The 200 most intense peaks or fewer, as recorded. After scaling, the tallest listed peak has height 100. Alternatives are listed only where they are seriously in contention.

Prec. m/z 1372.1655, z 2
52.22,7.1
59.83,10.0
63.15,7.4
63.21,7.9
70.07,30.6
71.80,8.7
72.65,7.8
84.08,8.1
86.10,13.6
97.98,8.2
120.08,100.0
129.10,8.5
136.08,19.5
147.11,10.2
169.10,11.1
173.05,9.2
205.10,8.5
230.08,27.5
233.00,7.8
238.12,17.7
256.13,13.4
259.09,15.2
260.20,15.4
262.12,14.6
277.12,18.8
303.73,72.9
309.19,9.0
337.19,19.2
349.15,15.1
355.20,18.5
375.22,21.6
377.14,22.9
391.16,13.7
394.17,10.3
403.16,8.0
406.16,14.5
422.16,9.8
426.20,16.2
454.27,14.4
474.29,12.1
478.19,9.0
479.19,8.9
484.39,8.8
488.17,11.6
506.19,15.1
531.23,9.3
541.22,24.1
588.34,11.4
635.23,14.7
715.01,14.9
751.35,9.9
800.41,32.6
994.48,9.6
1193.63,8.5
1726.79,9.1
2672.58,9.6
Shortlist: {"DGGFEEYFTAPASVVYPIPDNVDLK": "strong"}
Formula: C127H183N27O41
Calculated mass: 2742.3065 Da
Bond coverage: 11 of 24
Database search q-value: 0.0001
Neutral mass: 2742.316 Da
Ion assignments: 70.07 = Imm-P | 84.08 = Imm-K-NH3 | 86.10 = Imm-L/I | 120.08 = Imm-F | 129.10 = y1-H2O | 136.08 = Imm-Y | 147.11 = y1 | 169.10 = int(AP) | 173.05 = b2 | 205.10 = int(GF) | 230.08 = b3 | 238.12 = int(PAS-H2O) | 256.13 = int(PAS) | 259.09 = int(EE) | 260.20 = y2 | 262.12 = int(GGF) | 277.12 = int(FE) | 349.15 = a4 | 355.20 = int(PASV) | 375.22 = y3 | 377.14 = b4 | 391.16 = int(GGFE) | 406.16 = int(FEE) | 422.16 = int(EEY) | 426.20 = int(PDNV) | 454.27 = int(PASVV) | 474.29 = y4 | 478.19 = a5 | 488.17 = b5-H2O | 506.19 = b5 | 541.22 = int(PDNVD) | 588.34 = y5 | 635.23 = b6 | 800.41 = y7

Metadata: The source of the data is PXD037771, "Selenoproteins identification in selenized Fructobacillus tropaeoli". The sample material stems from Fructobacillus tropaeoli. The sample: strain: CRL 2034; material: cell-free extract; medium: MRSf; time: 24 h growth; extract: size-exclusion chromatography selenium peak fraction, trypsin digest. Peptides were produced with trypsin as the protease. Spectra were acquired by HCD fragmentation; the instrument was Q Exactive HF.